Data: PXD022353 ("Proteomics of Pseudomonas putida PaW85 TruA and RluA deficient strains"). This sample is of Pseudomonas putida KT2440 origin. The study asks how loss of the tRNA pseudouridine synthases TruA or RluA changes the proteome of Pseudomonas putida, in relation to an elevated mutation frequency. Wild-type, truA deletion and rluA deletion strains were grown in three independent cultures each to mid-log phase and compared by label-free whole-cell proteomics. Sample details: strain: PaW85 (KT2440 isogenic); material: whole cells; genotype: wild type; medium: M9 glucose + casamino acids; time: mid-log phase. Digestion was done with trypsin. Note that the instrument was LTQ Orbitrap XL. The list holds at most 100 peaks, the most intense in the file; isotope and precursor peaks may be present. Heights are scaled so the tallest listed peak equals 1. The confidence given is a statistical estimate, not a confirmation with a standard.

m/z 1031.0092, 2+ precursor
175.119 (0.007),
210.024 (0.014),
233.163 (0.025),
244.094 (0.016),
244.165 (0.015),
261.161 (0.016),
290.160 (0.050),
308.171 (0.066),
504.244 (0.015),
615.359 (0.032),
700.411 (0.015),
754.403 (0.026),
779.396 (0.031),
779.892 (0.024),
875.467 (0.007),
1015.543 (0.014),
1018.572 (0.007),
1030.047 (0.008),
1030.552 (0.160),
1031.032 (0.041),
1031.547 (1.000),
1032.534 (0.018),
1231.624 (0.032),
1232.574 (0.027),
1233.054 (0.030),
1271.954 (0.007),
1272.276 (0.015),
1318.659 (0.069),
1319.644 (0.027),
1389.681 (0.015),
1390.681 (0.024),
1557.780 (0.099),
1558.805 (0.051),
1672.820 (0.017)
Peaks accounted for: y1 +R 175.119; y6 700.411; y9 +SEV 1015.543; y11 +SE 1231.624; y12 +S 1318.659; y13 +A 1389.681; y15 +PA 1557.780; y15++ 779.396; y16 +D 1672.820; b2 +LF 261.161; b4 +QD 504.244; a2 233.163; int. QD 244.094; y15++ M+1 779.892; y13 M+1 1390.681
Peptide candidates: {"LFQDPAASSESEVANLVQR": "fairly high"}
Mods: none
Formula: C88H141N25O32
Calculated mass: 2060.0174 Da
Intensity explained: 21%
Organism: Pseudomonas putida
Residues whose order the peaks leave open: L1-F2, P5-A6, S9-E10, S11-V13, A14-Q18